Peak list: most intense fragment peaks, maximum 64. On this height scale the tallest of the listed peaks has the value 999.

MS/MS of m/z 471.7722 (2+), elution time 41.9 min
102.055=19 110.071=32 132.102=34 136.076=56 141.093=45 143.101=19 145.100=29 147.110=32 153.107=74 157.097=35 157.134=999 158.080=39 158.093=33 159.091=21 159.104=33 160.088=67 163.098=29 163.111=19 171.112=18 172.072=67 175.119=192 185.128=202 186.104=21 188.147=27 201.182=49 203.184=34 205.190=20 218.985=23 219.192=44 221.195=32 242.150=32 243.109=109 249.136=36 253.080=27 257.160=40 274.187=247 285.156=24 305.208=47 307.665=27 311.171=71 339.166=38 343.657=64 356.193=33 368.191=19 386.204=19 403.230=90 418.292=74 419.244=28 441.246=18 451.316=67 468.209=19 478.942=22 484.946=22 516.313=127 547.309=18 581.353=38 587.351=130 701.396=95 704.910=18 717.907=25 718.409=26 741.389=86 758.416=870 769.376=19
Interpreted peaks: y1 (175.119) | y2 (274.187) | y3 (403.230) | y4 (516.313) | y5 (587.351) | y6 (701.396) | y7 (758.416) | b2 (185.128) | b3 (242.150) | b4 (356.193) | y1-NH3 (158.093) | y2-NH3 (257.160) | y3-NH3 (386.204) | y7-NH3 (741.389) | b4-NH3 (339.166) | a2 (157.134) | int. IG (171.112) | int. GN (172.072) | int. GNA (243.109) | int. IGN (285.156) | imm(E) (102.055)
Best hit: AIGNALEVR
Confidence: near certain
Other contenders: none in contention
Chemical formula: C40H71N13O13
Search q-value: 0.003
Observed mass: 941.530 Da
Stretches of unproven order: A1-I2

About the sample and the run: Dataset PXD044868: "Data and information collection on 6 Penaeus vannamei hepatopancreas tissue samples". Derived from Penaeus vannamei. Conditions of this sample: material: hepatopancreas; treatment: white spot syndrome virus infection; time: 12 h post infection. The protease here was trypsin. Mass spectrometer: Q Exactive HF.